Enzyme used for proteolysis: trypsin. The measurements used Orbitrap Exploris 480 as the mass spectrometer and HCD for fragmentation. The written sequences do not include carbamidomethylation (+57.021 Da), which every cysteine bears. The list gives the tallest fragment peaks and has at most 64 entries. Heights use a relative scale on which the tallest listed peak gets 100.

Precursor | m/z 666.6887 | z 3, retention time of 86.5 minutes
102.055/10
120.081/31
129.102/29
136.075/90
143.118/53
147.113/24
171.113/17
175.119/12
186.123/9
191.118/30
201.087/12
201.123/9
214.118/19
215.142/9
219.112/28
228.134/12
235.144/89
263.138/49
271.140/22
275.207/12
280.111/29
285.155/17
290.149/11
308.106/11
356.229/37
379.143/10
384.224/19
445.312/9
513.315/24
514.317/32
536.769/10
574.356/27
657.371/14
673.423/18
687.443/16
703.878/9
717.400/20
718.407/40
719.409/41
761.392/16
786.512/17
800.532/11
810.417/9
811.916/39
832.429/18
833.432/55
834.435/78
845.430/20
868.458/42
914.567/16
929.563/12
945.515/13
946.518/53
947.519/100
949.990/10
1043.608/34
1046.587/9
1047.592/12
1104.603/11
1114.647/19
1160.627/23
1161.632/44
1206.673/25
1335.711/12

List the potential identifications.
VYLTDAEYNELIEAVKK
Estimated probability: 99%

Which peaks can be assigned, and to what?
y1 +K (147.113), y2 +K (275.207), y4 +AV (445.312), y5 +E (574.356), y6 +I (687.443), y8 +EL (929.563), y9 +N (1043.608), y10 +Y (1206.673), y11 +E (1335.711), y12^2+ +A (703.878), y13^2+ +D (761.392), y14^2+ +T (811.916), y15^2+ +L (868.458), y16^2+ +Y (949.990), b2 +VY (263.138), y1-18 (129.102), a2 (235.144), imm(E) (102.055), imm(Y) (136.075)

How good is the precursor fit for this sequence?
m/z (calc) = 666.6859; error = +4.3 ppm.